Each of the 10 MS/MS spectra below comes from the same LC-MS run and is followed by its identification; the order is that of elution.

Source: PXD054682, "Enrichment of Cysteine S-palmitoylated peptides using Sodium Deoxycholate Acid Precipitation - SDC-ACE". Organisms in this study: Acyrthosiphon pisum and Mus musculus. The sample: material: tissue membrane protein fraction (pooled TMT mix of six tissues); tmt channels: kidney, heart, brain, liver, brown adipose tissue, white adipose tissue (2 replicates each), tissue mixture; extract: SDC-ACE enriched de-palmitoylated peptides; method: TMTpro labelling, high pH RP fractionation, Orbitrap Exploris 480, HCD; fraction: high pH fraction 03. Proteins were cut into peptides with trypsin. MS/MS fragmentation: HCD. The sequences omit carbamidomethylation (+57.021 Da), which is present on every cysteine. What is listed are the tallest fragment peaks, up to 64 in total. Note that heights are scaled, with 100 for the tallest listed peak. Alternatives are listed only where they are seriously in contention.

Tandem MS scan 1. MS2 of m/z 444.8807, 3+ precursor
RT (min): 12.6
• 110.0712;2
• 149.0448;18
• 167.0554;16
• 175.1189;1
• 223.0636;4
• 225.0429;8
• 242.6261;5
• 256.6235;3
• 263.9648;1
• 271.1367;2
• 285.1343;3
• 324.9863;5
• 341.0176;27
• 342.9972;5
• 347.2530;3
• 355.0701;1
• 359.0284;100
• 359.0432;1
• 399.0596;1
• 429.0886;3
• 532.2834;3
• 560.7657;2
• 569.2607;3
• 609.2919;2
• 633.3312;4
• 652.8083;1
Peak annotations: y1 +R (175.1189), y5 (532.2834), y6 +T (633.3312), b4^2 (256.6235), b5 +G (569.2607), b5^2 (285.1343), H immonium (110.0712)
Likeliest peptide: MRSHGMTGAQTR (prob. 90%)
Share of listed intensity explained: 9%

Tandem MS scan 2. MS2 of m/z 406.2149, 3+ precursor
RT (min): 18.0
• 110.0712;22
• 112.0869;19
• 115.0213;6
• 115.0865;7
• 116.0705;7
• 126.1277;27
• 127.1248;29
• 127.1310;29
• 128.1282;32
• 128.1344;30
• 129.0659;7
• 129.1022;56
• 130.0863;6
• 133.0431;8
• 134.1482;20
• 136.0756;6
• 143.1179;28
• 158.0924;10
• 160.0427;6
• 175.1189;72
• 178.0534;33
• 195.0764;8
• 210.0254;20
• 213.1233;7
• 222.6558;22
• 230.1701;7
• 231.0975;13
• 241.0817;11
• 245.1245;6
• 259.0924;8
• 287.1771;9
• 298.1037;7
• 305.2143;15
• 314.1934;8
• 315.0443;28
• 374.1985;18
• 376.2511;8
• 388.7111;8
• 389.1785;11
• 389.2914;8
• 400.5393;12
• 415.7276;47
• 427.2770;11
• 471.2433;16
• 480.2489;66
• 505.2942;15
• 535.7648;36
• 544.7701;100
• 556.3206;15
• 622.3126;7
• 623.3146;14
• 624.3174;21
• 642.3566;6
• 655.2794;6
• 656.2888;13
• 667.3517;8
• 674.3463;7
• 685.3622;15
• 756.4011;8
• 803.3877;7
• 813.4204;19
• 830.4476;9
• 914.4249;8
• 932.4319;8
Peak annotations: y1 +R (175.1189), y3^2 +LR (222.6558), y4^2 +E (287.1771), y7 +GAE (830.4476), y7^2 (415.7276), y8^2 +E (480.2489), y9^2 +E (544.7701), y1-NH3 (158.0924), y2-NH3 (314.1934), y3-NH3 (427.2770), y4-NH3 (556.3206), y5-NH3 (685.3622), y6-NH3 (756.4011), y7-NH3 (813.4204), y8-H2O^2 (471.2433), y9-H2O^2 (535.7648), parent-NH3^3 (400.5393), int GA (129.0659), int EE-CO (231.0975), int EE-H2O (241.0817), int EE (259.0924), R-NH3 immonium (112.0869)
Likeliest peptide: KEEGAEELRR (prob. 99%)
Share of listed intensity explained: 46%

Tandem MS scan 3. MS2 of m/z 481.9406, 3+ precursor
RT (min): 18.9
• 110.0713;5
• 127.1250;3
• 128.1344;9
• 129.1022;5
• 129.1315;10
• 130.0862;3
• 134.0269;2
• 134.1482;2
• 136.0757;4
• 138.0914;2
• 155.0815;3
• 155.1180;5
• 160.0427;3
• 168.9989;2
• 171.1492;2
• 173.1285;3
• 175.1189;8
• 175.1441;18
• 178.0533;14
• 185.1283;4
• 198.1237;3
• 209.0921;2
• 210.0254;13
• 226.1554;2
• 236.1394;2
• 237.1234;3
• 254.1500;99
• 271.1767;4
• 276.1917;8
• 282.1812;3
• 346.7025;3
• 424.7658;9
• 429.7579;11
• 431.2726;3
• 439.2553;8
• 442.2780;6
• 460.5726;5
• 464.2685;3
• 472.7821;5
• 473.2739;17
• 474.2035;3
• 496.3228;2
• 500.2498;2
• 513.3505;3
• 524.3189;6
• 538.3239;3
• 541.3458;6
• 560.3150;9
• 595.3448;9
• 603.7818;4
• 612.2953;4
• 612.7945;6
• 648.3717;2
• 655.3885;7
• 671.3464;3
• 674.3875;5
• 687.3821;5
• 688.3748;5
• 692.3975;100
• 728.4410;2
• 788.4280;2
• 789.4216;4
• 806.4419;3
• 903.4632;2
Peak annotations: y1 +R (175.1189), y3 +QK (431.2726), y4 +E (560.3150), y5 +Q (688.3748), y6 +T (789.4216), y7 +N (903.4632), b4 (442.2780), b5 +V (541.3458), b5^2 (271.1767), b6 +N (655.3885), y5-NH3 (671.3464), b5-NH3 (524.3189), a5 (513.3505)
Likeliest peptide: IRATVNTQEQKR (prob. 90%)
Share of listed intensity explained: 13%

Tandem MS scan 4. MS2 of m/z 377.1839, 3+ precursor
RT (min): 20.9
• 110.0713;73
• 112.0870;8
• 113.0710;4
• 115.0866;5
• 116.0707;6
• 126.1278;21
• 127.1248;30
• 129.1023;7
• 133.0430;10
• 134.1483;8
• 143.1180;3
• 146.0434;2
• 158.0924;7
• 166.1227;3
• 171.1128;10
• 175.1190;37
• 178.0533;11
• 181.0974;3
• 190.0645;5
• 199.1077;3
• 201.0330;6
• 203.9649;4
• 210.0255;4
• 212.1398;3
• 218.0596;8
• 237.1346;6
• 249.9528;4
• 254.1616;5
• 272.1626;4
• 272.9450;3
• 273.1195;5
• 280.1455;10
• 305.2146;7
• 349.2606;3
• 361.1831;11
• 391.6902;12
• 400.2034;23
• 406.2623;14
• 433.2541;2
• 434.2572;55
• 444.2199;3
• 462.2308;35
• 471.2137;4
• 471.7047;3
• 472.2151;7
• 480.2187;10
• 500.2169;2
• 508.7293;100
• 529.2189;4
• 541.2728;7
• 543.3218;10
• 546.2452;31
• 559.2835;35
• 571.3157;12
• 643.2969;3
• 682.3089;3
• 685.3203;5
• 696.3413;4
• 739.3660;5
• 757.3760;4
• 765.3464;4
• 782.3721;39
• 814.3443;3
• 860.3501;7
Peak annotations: y1 +R (175.1190), y4 +PNC (546.2452), y6^2 +PR (400.2034), y7^2 +C (480.2187), y8^2 +G (508.7293), b2 +IG (171.1128), y1-NH3 (158.0924), y4-NH3 (529.2189), y5-NH3 (685.3203), y6-NH3 (782.3721), y6-NH3^2 (391.6902), y7-NH3^2 (471.7047), y8-NH3^2 (500.2169), a2 (143.1180), int GCPR (471.2137), R-NH3 immonium (112.0870), C(cam) immonium (133.0430)
Likeliest peptide: IGCPRPNCR (prob. 99%)
Share of listed intensity explained: 39%

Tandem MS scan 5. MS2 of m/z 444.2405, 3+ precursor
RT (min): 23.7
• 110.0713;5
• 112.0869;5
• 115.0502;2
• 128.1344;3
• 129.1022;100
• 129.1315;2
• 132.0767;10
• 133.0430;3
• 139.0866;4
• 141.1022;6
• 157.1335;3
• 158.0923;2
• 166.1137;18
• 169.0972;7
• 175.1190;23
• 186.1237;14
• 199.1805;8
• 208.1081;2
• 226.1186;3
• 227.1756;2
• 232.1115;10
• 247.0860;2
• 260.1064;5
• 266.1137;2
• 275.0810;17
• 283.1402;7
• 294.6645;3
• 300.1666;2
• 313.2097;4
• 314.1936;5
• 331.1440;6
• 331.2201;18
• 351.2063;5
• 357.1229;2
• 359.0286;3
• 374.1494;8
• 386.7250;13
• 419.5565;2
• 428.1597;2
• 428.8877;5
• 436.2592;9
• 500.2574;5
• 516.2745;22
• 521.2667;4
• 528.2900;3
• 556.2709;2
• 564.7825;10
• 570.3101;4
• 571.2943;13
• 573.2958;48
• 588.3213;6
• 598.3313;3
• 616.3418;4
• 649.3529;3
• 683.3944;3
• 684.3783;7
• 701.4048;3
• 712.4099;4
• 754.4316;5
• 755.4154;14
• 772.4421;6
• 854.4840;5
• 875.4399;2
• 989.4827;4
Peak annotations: y1 +R (175.1190), y2 +R (331.2201), y2^2 (166.1137), y5 +AAD (588.3213), y5^2 (294.6645), y6 +I (701.4048), y6^2 (351.2063), y7 +A (772.4421), y7^2 (386.7250), y8^2 +V (436.2592), y9^2 +C (516.2745), y10^2 +N (573.2958), b2 +GK (186.1237), b3 +N (300.1666), y1-NH3 (158.0923), y2-H2O (313.2097), y2-NH3 (314.1936), y4-NH3 (500.2574), y5-H2O (570.3101), y5-NH3 (571.2943), y6-H2O (683.3944), y6-NH3 (684.3783), y7-H2O (754.4316), y7-NH3 (755.4154), y8-NH3 (854.4840), y10-NH3^2 (564.7825), b2-NH3 (169.0972), b3-NH3 (283.1402), int CV-CO (232.1115), int NC-CO (247.0860), int CV (260.1064), int NC (275.0810), int CVA (331.1440), int NCV (374.1494), R-NH3 immonium (112.0869), C(cam) immonium (133.0430)
Likeliest peptide: GKNCVAIAADRR (prob. 99%)
Share of listed intensity explained: 63%

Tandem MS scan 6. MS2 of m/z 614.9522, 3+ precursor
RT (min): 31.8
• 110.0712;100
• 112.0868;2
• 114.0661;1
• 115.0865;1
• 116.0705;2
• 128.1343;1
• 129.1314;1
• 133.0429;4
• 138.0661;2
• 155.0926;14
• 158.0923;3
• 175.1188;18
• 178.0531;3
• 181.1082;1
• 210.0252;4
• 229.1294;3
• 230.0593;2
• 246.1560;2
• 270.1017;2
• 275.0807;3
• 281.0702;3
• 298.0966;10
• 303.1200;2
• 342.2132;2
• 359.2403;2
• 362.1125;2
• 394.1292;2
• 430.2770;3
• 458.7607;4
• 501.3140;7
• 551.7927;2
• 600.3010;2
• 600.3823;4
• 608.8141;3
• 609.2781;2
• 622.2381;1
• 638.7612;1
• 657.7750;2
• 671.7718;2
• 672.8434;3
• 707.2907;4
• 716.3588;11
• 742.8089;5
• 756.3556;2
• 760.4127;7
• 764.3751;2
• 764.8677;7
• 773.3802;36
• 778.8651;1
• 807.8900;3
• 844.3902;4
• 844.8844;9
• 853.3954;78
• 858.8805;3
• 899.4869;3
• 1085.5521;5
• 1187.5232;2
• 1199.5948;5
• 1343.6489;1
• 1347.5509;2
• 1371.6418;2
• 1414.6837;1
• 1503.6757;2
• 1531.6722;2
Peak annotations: y1 +R (175.1188), y2 +A (246.1560), y3 +L (359.2403), y4 +A (430.2770), y5 +A (501.3140), y6 +V (600.3823), y7 +C (760.4127), y8^2 +R (458.7607), y10^2 +GE (551.7927), y11^2 +N (608.8141), y12^2 +Q (672.8434), y13^2 +S (716.3588), y14^2 +N (773.3802), y15^2 +C (853.3954), b2 +HC (298.0966), b10^2 (622.2381), b11^2 +V (671.7718), b12^2 +A (707.2907), b13^2 +A (742.8089), y1-NH3 (158.0923), y2-NH3 (229.1294), y3-NH3 (342.2132), y8-NH3 (899.4869), y10-NH3 (1085.5521), y11-NH3 (1199.5948), y11-NH3^2 (600.3010), y13-NH3 (1414.6837), y14-H2O^2 (764.3751), y14-NH3^2 (764.8677), y15-H2O^2 (844.3902), y15-NH3^2 (844.8844), b3-H2O (394.1292), a2 (270.1017), parent-NH3^3 (609.2781), int CN (275.0807), int CNS (362.1125), H immonium (110.0712), R-NH3 immonium (112.0868), C(cam) immonium (133.0429)
Likeliest peptide: HCNSQNGERCVAALAR (prob. 99%)
Share of listed intensity explained: 86%

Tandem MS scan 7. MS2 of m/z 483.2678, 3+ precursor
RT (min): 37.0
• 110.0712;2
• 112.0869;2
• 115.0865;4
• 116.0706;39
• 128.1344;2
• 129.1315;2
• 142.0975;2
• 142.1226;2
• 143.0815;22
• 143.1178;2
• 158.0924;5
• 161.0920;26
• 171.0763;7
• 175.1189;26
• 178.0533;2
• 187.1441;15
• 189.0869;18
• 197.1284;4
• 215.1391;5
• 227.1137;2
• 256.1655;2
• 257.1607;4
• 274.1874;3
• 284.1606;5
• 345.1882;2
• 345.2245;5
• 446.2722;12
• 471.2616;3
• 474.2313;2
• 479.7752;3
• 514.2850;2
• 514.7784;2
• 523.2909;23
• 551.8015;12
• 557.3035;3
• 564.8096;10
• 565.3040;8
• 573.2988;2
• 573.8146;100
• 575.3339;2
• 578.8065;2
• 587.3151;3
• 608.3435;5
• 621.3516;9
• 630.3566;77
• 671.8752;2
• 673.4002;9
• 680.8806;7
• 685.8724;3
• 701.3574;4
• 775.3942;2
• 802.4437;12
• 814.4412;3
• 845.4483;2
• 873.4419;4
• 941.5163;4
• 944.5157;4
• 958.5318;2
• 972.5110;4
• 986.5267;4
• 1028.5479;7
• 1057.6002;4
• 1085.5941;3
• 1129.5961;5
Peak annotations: y1 +R (175.1189), y2 +V (274.1874), y3 +A (345.2245), y4 +T (446.2722), y6 +VQ (673.4002), y7 +E (802.4437), y8^2 +R (479.7752), y9^2 +S (523.2909), y10^2 +T (573.8146), y11^2 +I (630.3566), y12^2 +T (680.8806), b2 +ST (189.0869), b7 (775.3942), y1-NH3 (158.0924), y2-NH3 (257.1607), y5-NH3 (557.3035), y8-NH3 (941.5163), y8-NH3^2 (471.2616), y9-NH3 (1028.5479), y9-H2O^2 (514.2850), y9-NH3^2 (514.7784), y10-NH3 (1129.5961), y10-H2O^2 (564.8096), y10-NH3^2 (565.3040), y11-H2O^2 (621.3516), y12-H2O^2 (671.8752), b2-H2O (171.0763), b3-H2O (284.1606), b11-H2O^2 (578.8065), a2 (161.0920), int TI-CO (187.1441), int TI-H2O (197.1284), int TI (215.1391), int TSR (345.1882), int TSRE (474.2313), R-NH3 immonium (112.0869)
Likeliest peptide: STITSREVQTAVR (prob. 99%)
Share of listed intensity explained: 75%

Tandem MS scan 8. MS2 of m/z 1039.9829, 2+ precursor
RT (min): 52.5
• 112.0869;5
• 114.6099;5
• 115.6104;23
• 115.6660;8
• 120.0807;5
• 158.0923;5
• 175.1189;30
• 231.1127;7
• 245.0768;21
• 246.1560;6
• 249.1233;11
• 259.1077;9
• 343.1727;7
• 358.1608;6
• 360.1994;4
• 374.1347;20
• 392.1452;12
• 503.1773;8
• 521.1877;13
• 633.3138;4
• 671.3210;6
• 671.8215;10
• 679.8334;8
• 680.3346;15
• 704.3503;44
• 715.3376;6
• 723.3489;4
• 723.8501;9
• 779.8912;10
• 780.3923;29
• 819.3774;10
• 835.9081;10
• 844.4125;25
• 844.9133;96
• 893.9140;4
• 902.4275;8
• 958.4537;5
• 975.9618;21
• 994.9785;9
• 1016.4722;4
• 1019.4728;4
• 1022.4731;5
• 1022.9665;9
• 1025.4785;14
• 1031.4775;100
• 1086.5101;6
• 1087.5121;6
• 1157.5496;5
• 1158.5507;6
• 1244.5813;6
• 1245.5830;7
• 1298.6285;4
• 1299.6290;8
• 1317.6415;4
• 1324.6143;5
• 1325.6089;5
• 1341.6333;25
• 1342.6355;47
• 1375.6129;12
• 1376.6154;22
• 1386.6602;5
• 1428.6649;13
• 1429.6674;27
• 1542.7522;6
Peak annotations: y1 +R (175.1189), y2 +A (246.1560), y3 +N (360.1994), y5 +CL (633.3138), y6 +A (704.3503), y7 +D (819.3774), y12^2 (679.8334), y13^2 +S (723.3489), y14^2 +L (779.8912), y15^2 +E (844.4125), b3 +EFD (392.1452), b4 +E (521.1877), b12 (1375.6129), y1-NH3 (158.0923), y3-NH3 (343.1727), y8-NH3 (958.4537), y9-NH3 (1086.5101), y10-NH3 (1157.5496), y11-NH3 (1244.5813), y12-NH3 (1341.6333), y12-NH3^2 (671.3210), b2-H2O (259.1077), b3-H2O (374.1347), b4-H2O (503.1773), a2 (249.1233), parent-NH3^2 (1031.4775), int DE (245.0768), int DEL (358.1608), R-NH3 immonium (112.0869), F immonium (120.0807), y12-NH3^2 iso1 (671.8215), y9-NH3 iso1 (1087.5121), y10-NH3 iso1 (1158.5507), y11-NH3 iso1 (1245.5830)
Likeliest peptide: EFDELSPSAQRDACLNAR (prob. 99%)
Share of listed intensity explained: 52%

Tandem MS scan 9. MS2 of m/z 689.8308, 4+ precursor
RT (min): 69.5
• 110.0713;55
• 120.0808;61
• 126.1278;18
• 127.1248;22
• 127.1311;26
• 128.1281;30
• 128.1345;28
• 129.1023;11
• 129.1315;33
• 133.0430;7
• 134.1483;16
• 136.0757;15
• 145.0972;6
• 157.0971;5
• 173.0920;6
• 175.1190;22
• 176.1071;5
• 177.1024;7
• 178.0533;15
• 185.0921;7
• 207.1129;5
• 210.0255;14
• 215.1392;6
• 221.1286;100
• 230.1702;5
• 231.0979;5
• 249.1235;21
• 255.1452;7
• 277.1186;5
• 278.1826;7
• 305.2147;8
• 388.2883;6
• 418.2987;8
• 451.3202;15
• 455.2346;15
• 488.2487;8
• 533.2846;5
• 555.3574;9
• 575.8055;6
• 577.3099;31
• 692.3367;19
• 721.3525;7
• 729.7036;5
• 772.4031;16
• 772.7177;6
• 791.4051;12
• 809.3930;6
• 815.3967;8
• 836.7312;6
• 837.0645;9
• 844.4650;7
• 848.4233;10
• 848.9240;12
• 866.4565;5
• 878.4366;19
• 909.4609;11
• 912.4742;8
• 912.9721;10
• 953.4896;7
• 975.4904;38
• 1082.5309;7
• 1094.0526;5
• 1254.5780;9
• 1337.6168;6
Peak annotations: y1 +R (175.1190), y5 (577.3099), y6 +D (692.3367), y7 +V (791.4051), y8 +S (878.4366), y9 +P (975.4904), y9^2 (488.2487), y21^3 (836.7312), b2 +TF (249.1235), y2-NH3 (255.1452), a2 (221.1286), int PS-CO (157.0971), int PS (185.0921), int FE (277.1186), H immonium (110.0713), F immonium (120.0808), C(cam) immonium (133.0430), y21^3 iso1 (837.0645)
Likeliest peptide: TFEESFQKALRM(+15.99)CHPSVDGFTPR (prob. 90%)
Share of listed intensity explained: 46%

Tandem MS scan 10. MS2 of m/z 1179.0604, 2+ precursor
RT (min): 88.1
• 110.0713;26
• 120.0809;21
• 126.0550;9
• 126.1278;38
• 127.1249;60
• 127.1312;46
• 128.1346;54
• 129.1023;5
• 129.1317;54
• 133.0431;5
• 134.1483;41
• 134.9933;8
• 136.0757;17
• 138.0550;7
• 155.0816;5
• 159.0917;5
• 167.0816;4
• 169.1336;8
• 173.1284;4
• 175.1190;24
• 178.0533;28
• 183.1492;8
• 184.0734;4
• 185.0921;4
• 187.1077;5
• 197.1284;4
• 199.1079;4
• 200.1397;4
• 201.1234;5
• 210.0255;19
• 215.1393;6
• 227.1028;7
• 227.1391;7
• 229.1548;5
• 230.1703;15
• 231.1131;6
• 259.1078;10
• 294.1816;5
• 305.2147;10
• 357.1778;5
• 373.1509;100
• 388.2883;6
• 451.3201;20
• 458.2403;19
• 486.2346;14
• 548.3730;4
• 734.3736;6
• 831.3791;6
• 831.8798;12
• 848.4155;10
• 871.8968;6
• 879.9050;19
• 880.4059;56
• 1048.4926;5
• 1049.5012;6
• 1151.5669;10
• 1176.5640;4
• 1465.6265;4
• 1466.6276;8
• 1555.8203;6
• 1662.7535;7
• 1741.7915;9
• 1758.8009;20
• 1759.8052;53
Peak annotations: y1 +R (175.1190), y5 (734.3736), y6 +N (848.4155), y8 +AE (1048.4926), y9 +Q (1176.5640), y11 +CE (1465.6265), y13^2 +PV (831.3791), y14 +P (1758.8009), y14^2 (879.9050), b2 +(-17.03)-QF (259.1078), b3 +N (373.1509), b4 +L (486.2346), b15-H2O^2 (871.8968), a2 (231.1131), a4 (458.2403), int PPV (294.1816), H immonium (110.0713), F immonium (120.0809), C(cam) immonium (133.0431), y8 iso1 (1049.5012)
Likeliest peptide: (-17.03)-QFNLIPPVCEQAENHFFQR (prob. 99%)
Share of listed intensity explained: 31%